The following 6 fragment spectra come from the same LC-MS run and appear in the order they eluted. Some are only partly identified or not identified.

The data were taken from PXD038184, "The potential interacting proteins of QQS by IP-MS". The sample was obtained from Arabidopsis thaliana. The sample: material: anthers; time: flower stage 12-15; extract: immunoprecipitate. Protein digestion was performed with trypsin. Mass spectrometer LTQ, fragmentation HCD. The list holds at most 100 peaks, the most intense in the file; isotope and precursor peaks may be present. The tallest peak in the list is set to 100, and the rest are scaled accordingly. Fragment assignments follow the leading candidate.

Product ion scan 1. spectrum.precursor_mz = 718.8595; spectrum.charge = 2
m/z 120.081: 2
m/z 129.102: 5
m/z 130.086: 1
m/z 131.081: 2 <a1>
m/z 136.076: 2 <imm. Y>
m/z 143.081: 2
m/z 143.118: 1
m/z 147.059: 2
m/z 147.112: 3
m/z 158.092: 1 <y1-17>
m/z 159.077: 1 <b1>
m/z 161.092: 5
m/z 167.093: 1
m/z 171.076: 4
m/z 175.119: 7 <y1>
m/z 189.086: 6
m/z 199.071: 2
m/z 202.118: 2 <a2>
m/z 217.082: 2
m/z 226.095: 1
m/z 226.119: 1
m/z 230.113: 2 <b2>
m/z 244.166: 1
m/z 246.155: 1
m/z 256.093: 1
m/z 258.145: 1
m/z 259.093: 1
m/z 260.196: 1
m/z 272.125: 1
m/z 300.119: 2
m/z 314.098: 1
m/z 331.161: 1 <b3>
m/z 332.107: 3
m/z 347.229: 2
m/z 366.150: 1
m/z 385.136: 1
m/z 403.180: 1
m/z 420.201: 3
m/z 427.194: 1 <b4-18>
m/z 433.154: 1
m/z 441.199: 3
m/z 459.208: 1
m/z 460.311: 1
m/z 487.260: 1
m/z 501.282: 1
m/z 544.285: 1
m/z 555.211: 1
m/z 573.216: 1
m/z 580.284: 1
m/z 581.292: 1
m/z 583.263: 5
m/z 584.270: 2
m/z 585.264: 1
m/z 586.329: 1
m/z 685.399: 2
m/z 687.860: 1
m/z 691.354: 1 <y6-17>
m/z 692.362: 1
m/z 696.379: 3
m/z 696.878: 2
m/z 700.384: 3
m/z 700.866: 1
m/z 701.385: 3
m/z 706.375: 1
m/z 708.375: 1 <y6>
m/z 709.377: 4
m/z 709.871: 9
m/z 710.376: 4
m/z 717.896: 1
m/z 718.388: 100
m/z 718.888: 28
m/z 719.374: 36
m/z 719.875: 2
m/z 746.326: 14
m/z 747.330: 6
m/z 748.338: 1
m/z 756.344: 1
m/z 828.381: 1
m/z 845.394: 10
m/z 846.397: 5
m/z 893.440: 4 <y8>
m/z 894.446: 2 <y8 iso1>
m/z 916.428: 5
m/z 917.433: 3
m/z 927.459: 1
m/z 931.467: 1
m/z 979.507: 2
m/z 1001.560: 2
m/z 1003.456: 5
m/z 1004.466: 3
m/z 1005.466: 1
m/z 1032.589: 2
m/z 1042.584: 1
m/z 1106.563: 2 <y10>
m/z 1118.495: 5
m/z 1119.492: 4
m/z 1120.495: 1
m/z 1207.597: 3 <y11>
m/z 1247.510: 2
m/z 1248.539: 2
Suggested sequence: [Carbamidomethyl]-TATNVGQAEAVYR, likely, 80%

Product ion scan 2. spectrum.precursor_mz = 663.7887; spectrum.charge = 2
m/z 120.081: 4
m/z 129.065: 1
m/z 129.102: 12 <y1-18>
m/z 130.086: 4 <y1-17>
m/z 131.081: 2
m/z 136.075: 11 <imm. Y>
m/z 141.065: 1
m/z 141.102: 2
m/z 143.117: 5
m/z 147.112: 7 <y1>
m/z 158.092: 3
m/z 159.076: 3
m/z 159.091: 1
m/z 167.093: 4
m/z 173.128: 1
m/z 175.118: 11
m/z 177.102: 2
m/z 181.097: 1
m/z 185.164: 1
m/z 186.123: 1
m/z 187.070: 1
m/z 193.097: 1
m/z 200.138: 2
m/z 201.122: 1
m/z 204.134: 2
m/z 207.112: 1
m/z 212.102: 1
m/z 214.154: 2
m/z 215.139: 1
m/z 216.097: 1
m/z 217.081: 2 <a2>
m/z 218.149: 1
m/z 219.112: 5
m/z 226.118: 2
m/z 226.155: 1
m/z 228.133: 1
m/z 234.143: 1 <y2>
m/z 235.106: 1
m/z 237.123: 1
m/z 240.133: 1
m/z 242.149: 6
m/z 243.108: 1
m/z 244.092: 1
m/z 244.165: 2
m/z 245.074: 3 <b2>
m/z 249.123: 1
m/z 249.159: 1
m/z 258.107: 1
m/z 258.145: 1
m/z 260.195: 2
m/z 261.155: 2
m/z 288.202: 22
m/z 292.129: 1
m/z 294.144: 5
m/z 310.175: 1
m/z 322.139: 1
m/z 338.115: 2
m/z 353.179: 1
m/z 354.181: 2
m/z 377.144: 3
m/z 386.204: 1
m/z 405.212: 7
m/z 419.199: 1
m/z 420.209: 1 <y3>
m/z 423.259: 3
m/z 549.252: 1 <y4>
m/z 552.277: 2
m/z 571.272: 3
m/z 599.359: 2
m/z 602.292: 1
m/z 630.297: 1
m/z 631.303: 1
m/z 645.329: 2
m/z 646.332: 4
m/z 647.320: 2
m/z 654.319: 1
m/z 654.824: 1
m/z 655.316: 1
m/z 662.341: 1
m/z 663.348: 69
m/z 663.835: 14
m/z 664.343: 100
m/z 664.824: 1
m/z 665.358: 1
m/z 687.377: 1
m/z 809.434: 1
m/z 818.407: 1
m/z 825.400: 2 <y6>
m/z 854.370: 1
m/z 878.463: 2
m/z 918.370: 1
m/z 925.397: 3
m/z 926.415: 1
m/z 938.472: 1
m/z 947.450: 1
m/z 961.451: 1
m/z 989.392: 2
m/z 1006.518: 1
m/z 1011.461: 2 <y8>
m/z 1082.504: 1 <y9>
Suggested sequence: DEAGEYLEE[Carbamidomethyl]SK, likely, 70%

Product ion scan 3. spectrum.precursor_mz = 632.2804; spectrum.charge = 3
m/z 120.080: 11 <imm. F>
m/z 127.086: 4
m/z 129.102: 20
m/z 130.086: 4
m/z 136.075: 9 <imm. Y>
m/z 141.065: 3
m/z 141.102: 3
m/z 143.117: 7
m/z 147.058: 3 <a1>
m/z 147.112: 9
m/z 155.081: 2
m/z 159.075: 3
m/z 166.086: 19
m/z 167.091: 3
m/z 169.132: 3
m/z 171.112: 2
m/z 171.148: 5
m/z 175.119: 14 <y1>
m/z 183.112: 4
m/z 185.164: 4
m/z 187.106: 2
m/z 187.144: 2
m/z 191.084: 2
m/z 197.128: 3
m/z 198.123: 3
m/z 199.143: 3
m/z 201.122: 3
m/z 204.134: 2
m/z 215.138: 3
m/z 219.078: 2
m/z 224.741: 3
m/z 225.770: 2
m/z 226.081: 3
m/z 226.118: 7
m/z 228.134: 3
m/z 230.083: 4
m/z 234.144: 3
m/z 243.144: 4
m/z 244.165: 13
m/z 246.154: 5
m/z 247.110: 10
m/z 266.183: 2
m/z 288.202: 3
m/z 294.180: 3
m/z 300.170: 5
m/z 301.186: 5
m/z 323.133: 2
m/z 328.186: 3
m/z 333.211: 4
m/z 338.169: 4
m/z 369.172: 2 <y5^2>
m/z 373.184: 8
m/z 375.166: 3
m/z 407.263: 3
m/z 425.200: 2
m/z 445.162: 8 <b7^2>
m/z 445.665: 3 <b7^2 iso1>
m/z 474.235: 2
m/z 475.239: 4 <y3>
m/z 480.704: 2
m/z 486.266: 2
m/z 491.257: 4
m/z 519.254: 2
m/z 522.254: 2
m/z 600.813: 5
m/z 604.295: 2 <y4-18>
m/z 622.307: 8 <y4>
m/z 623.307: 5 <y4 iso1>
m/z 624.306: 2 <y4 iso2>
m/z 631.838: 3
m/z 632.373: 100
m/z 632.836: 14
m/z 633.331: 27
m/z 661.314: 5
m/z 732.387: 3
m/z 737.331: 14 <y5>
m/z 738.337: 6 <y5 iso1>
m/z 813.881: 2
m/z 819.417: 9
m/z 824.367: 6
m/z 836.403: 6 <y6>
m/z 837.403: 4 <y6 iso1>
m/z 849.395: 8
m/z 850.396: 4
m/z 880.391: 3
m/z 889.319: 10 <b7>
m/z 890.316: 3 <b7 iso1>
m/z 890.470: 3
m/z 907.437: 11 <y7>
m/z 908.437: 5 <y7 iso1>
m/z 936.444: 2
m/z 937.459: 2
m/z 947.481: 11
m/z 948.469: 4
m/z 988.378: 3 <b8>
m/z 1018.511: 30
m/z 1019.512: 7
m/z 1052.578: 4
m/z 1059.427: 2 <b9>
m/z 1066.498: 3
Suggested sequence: C[Propionamide]NYHNADVAVDFYHR, likely, 65%

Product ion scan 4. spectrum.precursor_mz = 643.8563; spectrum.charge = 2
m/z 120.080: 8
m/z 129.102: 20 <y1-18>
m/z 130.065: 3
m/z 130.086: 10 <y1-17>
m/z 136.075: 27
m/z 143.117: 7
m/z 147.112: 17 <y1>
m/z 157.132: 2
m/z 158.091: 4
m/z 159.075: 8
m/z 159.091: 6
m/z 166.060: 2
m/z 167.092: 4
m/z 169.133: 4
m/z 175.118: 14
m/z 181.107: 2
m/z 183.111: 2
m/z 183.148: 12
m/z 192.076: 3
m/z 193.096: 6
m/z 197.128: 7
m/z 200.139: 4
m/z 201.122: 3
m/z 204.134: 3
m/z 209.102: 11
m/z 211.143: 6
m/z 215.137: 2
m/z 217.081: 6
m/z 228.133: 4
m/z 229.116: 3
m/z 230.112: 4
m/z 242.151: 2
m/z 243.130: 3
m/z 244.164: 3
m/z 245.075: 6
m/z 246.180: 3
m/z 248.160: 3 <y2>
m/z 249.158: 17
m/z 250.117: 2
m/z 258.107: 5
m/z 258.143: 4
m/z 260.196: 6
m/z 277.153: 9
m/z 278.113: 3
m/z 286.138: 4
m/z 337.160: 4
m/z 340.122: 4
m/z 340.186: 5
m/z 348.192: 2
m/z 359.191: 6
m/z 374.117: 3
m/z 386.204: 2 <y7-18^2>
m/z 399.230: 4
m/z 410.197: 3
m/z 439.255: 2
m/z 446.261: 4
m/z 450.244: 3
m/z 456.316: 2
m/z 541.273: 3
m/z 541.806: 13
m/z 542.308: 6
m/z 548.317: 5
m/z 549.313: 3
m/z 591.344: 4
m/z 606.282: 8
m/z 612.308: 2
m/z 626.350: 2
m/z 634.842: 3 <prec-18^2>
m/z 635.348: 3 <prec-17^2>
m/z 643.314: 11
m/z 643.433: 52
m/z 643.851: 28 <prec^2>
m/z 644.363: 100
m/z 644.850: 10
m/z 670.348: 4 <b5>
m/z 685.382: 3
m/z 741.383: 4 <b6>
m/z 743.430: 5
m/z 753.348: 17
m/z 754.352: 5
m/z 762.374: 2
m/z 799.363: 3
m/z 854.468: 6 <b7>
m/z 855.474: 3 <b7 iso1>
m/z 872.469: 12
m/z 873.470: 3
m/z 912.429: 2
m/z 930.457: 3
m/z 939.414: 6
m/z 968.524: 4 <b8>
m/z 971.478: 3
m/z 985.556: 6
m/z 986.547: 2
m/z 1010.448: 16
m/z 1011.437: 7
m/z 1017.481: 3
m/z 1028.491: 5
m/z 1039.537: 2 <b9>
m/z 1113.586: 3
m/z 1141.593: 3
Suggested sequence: LRVED[Carbamidomethyl]ALNATK, unlikely, 15%; LRVE[Carbamidomethyl]DALNATK, unlikely, 15%; [Carbamidomethyl]-LRVEDALNATK, unlikely, 5%
The site of the modification is ambiguous.

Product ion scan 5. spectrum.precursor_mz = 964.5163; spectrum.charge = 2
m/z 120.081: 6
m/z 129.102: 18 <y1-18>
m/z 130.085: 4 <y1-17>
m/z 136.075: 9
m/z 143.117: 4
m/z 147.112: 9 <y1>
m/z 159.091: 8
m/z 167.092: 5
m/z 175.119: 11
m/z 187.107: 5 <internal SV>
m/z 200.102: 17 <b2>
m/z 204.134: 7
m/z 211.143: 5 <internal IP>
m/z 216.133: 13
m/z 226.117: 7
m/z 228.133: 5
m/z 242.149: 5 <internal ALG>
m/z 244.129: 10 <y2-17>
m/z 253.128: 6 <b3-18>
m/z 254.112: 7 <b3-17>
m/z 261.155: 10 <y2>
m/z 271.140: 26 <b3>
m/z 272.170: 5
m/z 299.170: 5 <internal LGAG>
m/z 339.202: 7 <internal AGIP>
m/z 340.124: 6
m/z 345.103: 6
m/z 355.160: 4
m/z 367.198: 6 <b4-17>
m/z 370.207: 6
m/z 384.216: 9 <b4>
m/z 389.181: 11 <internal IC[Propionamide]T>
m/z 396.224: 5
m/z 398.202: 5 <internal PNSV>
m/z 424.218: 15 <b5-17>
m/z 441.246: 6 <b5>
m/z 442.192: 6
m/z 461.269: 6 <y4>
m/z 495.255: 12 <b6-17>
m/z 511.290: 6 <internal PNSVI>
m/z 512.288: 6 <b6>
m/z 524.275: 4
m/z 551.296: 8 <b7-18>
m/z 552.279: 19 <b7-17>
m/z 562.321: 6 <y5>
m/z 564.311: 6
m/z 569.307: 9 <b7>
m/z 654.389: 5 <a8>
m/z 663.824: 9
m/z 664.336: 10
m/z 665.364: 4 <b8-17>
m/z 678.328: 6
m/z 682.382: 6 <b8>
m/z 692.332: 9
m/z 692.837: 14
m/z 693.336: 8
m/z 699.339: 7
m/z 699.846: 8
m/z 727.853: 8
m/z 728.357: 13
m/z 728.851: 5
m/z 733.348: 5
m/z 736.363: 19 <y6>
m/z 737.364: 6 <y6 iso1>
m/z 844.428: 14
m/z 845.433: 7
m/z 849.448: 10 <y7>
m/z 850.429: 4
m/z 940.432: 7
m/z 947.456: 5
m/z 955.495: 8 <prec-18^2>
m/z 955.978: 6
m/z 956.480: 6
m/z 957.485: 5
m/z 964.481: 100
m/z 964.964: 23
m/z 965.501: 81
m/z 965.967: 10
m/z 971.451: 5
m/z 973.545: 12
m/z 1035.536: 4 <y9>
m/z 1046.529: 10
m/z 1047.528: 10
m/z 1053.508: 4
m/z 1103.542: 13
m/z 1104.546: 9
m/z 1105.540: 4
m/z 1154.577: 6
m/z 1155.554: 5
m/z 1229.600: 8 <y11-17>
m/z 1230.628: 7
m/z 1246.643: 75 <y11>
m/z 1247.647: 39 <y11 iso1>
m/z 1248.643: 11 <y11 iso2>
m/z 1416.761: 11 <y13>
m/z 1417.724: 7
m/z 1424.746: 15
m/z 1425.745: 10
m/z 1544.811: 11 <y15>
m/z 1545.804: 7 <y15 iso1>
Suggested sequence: QAALGAGIPNSVIC[Propionamide]TTVNK, probable, 90%
Chemical formula: C82H142N24O27S
Explained intensity: 44%
Bond coverage: 14 of 18

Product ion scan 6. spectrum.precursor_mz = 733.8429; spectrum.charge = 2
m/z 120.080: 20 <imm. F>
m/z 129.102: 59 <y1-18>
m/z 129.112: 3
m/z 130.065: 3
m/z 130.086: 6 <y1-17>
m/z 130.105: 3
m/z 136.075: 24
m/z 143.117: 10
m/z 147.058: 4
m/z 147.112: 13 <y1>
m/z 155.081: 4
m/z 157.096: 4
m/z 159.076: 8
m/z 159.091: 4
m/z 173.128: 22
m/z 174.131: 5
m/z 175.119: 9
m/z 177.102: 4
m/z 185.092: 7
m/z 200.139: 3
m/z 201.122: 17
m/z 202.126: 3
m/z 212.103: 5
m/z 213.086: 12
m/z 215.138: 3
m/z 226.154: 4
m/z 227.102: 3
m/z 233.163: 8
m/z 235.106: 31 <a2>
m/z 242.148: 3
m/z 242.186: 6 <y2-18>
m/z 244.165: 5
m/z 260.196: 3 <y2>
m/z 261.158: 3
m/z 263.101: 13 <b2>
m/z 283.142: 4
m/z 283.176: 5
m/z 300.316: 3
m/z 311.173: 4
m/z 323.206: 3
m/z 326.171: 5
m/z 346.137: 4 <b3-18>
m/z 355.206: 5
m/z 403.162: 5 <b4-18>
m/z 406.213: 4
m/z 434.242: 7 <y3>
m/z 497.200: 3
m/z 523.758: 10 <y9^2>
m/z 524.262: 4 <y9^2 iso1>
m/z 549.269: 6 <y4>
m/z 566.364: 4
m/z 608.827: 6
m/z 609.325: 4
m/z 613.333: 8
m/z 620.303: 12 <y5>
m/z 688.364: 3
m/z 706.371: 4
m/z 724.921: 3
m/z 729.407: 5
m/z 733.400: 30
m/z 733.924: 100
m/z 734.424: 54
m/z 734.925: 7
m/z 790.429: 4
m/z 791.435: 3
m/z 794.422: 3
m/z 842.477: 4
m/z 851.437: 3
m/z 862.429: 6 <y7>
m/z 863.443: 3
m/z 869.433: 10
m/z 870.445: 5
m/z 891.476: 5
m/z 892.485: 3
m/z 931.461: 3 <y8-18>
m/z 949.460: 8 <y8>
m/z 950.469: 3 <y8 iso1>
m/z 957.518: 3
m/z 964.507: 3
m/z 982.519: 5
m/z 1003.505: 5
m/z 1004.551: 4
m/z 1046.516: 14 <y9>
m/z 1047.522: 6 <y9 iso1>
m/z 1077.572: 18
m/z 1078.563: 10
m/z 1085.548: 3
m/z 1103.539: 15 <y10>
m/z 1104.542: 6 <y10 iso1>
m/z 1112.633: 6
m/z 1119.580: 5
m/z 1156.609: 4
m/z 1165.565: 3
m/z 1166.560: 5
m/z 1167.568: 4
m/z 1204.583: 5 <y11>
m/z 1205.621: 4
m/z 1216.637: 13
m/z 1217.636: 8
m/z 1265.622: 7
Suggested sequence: DFTGPSELADC[Propionamide]LK, probable, 90%
Chemical formula: C63H99N15O23S
Explained intensity: 31%
Bond coverage: 10 of 12